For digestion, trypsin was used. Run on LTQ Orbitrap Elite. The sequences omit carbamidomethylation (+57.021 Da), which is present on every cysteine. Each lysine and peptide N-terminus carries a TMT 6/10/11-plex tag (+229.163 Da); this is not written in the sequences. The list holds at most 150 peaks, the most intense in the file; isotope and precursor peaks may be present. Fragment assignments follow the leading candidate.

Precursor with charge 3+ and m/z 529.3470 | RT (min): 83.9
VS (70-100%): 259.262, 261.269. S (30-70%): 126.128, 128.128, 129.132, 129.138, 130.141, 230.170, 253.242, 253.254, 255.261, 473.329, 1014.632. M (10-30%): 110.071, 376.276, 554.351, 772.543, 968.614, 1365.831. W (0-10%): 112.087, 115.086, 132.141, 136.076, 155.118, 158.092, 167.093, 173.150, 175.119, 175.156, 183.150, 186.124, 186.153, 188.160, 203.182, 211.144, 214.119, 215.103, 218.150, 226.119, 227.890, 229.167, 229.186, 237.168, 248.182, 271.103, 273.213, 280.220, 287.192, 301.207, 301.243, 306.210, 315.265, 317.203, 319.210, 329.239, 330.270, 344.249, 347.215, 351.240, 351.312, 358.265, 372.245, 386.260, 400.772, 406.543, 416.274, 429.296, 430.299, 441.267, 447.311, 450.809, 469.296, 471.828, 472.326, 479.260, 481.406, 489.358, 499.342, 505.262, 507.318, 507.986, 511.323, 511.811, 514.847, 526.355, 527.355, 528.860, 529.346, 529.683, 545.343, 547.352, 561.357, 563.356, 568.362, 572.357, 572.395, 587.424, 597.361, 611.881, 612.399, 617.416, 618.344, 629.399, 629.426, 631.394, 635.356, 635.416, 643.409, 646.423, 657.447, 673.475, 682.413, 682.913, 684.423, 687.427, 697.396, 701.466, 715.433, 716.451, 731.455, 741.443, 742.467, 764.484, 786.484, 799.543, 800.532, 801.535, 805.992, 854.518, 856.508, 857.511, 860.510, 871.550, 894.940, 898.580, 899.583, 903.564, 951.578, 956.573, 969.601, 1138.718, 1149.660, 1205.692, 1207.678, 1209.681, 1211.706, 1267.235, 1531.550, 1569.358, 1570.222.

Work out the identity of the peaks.
126.128 → tag reporter
128.128 → tag reporter
129.132 → tag reporter
129.138 → tag reporter
130.141 → tag reporter
230.170 → whole tag
237.168 → y2++
351.240 → b2++
358.265 → y1-H2O
376.276 → y1
400.772 → b3++
473.329 → y2
529.346 → p+++
529.683 → p+++ 13C
572.395 → y3
587.424 → b1
597.361 → b7-NH3++
673.475 → a2
687.427 → y4
701.466 → b2
772.543 → a3
786.484 → y5
800.532 → b3
801.535 → b3 13C
1014.632 → b5

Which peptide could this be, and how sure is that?
- KNVVDVPK - confident

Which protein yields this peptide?
Golgi integral membrane protein 4 (MGAL_10B053528, A0A8B6G398), residues 519 to 526.